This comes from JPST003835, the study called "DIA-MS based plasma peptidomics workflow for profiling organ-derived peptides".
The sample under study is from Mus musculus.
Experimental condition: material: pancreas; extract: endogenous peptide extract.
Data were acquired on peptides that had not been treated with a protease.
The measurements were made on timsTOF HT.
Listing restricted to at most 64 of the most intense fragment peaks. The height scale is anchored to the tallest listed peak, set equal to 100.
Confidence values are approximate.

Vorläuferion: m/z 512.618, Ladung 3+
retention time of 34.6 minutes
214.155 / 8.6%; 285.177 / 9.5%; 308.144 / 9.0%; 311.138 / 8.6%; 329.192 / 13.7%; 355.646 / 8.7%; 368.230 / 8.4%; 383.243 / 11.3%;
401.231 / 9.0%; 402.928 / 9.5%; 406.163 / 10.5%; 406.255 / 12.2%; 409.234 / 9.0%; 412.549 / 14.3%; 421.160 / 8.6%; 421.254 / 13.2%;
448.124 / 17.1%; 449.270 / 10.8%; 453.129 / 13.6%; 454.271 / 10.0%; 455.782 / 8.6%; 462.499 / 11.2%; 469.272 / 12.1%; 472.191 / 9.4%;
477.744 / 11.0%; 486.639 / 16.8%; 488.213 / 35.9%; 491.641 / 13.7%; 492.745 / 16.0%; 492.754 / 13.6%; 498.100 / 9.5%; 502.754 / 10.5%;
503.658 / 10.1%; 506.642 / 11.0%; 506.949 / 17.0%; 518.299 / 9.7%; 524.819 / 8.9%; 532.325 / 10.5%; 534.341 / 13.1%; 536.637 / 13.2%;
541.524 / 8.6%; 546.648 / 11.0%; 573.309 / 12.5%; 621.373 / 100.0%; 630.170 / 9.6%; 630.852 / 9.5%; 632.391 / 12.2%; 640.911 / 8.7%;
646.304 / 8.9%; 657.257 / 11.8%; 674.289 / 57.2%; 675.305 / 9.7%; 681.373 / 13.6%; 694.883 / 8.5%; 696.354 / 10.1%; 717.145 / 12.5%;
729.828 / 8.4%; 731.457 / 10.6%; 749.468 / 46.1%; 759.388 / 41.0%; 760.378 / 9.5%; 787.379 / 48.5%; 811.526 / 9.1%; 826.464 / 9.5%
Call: REDSWLKSLFVR
Assignment confidence: high, 99%
Mods: none
Monoisotopic mass: 1534.8256 Da
Share of listed intensity explained: 39%
Cleavages seen: 7 of 11
Protein match: Protein NipSnap homolog 2 (Nipsnap2, O55126)
Neutral mass: 1534.832 Da
Order taken from the database: R1-S4, F10-V11
Marked peaks:
| m/z | ion |
|---|---|
| 421.254 | y3 |
| 534.341 | y4 |
| 621.373 | y5 |
| 749.468 | y6 |
| 524.819 | y8 2+ |
| 488.213 | b4 |
| 674.289 | b5 |
| 787.379 | b6 |
| 681.373 | b11 2+ |
| 731.457 | y6-H2O |
| 657.257 | b5-NH3 |
| 492.745 | b8-H2O 2+ |